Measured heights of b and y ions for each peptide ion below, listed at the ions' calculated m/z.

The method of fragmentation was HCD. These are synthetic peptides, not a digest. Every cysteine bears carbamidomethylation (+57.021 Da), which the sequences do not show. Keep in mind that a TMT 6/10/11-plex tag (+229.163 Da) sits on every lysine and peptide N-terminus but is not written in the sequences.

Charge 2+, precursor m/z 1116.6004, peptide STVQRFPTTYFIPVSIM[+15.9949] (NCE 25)
166.053|0.10 "y_1"
366.169|0.10 "y_3"
562.291|1.00 "y_5"
645.377|0.02 "b_4"
675.375|0.08 "y_6"
705.883|0.04 "b_10 2+"
779.417|0.15 "b_11 2+"
801.478|0.04 "b_5"
822.443|0.04 "y_7"
835.959|0.60 "b_12 2+"
884.485|0.06 "b_13 2+"
934.019|0.42 "b_14 2+"
948.546|0.06 "b_6"
977.535|0.33 "b_15 2+"
1034.077|0.40 "b_16 2+"
1146.647|0.02 "b_8"
1247.695|0.02 "b_9"
1284.654|0.02 "y_11"
1410.758|0.04 "b_10"
1557.826|0.06 "b_11"
1587.824|0.02 "y_13"
1670.910|0.58 "b_12"
1867.031|0.04 "b_14"

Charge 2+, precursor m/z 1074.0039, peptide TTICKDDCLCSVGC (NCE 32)
179.048|0.09 "y_1"
236.070|0.10 "y_2"
331.218|0.07 "b_1"
422.170|0.04 "y_4"
432.266|0.12 "b_2"
545.350|0.11 "b_3"
646.850|0.87 "b_7 2+"
705.380|0.05 "b_4"
726.865|0.20 "b_8 2+"
783.407|0.28 "b_9 2+"
855.316|0.05 "y_7"
863.422|0.55 "b_10 2+"
906.938|1.00 "b_11 2+"
956.473|0.61 "b_12 2+"
984.983|0.40 "b_13 2+"
1177.665|0.08 "b_6"
1292.692|0.07 "b_7"

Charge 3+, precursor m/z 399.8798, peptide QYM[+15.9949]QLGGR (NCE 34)
175.119|0.53 "y_1"
232.140|0.08 "y_2"
289.162|1.00 "y_3"
402.246|0.47 "y_4"
521.292|0.27 "b_2"
530.305|0.29 "y_5"

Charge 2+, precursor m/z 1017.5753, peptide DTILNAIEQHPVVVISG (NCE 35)
345.197|0.22 "b_1"
446.245|0.14 "b_2"
559.329|0.28 "b_3"
672.413|0.29 "b_4"
682.872|1.00 "b_10 2+"
731.399|0.21 "b_11 2+"
780.933|0.86 "b_12 2+"
786.456|0.27 "b_5"
830.467|1.00 "b_13 2+"
857.493|0.53 "b_6"
880.001|0.64 "b_14 2+"
936.543|0.20 "b_15 2+"
970.577|0.42 "b_7"
1099.620|0.57 "b_8"
1227.678|0.92 "b_9"
1364.737|0.22 "b_10"

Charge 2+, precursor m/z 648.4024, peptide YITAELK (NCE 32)
376.276|0.46 "y_1"
393.234|1.00 "b_1"
489.360|0.44 "y_2"
506.318|0.60 "b_2"
607.365|0.28 "b_3"
618.402|0.24 "y_3"
678.402|0.19 "b_4"
689.440|0.30 "y_4"
790.487|0.57 "y_5"
807.445|0.35 "b_5"
903.571|0.34 "y_6"
920.529|0.13 "b_6"

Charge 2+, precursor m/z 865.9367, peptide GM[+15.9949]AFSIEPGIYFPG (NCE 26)
173.092|1.00 "y_2"
320.160|0.29 "y_3"
750.382|0.15 "y_7"
852.449|0.21 "b_6"
981.491|0.92 "b_7"
1135.566|0.16 "b_9"
1248.650|0.19 "b_10"
1411.713|0.12 "b_11"
1558.781|0.10 "b_12"